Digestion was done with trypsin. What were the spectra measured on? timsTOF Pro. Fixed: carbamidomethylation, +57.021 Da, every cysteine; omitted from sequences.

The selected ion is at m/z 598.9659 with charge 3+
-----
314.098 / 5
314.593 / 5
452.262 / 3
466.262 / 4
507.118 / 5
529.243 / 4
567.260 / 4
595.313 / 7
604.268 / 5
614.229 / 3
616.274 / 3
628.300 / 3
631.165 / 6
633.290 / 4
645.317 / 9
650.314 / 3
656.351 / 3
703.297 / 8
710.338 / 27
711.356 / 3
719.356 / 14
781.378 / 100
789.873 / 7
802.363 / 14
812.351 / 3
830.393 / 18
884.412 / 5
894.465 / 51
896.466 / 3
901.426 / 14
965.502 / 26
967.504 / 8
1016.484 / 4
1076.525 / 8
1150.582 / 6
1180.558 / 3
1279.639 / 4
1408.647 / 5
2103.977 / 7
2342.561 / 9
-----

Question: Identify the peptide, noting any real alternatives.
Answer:
1) VVSTEEGQALADEYGVK (99%)

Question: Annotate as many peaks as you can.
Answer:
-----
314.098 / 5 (none)
314.593 / 5 (none)
452.262 / 3 (none)
466.262 / 4 (y4+)
507.118 / 5 (none)
529.243 / 4 (none)
567.260 / 4 (none)
595.313 / 7 (y5+)
604.268 / 5 (none)
614.229 / 3 (none)
616.274 / 3 (none)
628.300 / 3 (none)
631.165 / 6 (none)
633.290 / 4 (none)
645.317 / 9 (b6+)
650.314 / 3 (none)
656.351 / 3 (none)
703.297 / 8 (none)
710.338 / 27 (y6+)
711.356 / 3 (none)
719.356 / 14 (none)
781.378 / 100 (y7+)
789.873 / 7 (y15-H2O++)
802.363 / 14 (none)
812.351 / 3 (none)
830.393 / 18 (b8+)
884.412 / 5 (b9-NH3+)
894.465 / 51 (y8+)
896.466 / 3 (none)
901.426 / 14 (b9+)
965.502 / 26 (y9+)
967.504 / 8 (none)
1016.484 / 4 (none)
1076.525 / 8 (y10-NH3+)
1150.582 / 6 (y11+)
1180.558 / 3 (none)
1279.639 / 4 (y12+)
1408.647 / 5 (y13+)
2103.977 / 7 (none)
2342.561 / 9 (none)
-----

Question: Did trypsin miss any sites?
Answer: No site was missed.